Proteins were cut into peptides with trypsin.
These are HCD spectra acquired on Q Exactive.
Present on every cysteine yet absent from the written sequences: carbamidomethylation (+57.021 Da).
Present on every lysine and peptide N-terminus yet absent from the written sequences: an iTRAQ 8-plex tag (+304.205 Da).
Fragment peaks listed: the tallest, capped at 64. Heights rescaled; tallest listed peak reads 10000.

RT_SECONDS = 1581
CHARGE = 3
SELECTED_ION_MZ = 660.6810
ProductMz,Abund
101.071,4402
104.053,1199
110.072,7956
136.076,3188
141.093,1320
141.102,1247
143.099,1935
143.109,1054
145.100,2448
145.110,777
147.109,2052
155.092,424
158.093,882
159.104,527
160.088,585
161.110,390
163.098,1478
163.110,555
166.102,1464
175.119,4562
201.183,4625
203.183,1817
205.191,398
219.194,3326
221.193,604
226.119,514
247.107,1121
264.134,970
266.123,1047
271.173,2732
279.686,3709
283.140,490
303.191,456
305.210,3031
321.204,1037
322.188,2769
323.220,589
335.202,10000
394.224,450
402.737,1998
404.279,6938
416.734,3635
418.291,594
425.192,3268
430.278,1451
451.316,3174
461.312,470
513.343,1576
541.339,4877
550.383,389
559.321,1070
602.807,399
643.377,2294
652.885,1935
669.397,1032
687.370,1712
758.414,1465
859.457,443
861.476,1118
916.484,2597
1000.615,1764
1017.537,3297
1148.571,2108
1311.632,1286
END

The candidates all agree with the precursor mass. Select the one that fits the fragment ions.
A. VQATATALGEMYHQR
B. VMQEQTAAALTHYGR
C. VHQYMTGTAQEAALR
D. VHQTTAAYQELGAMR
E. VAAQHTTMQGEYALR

C

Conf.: very high
Labelled peaks:
| m/z | ion |
|---|---|
| 101.071 | imm Q |
| 104.053 | imm M |
| 110.072 | imm H |
| 136.076 | imm Y |
| 158.093 | y1-NH3 |
| 175.119 | y1 |
| 266.123 | int. HQ |
| 271.173 | b2++ |
| 305.210 | tag ion |
| 335.202 | b3++ |
| 404.279 | b1 |
| 416.734 | b4++ |
| 430.278 | y4 |
| 513.343 | a2 |
| 541.339 | b2 |
| 559.321 | y5 |
| 602.807 | b8-H2O++ |
| 669.397 | b3 |
| 687.370 | y6 |
| 758.414 | y7 |
| 859.457 | y8 |
| 916.484 | y9 |
| 1017.537 | y10 |
| 1148.571 | y11 |
| 1311.632 | y12 |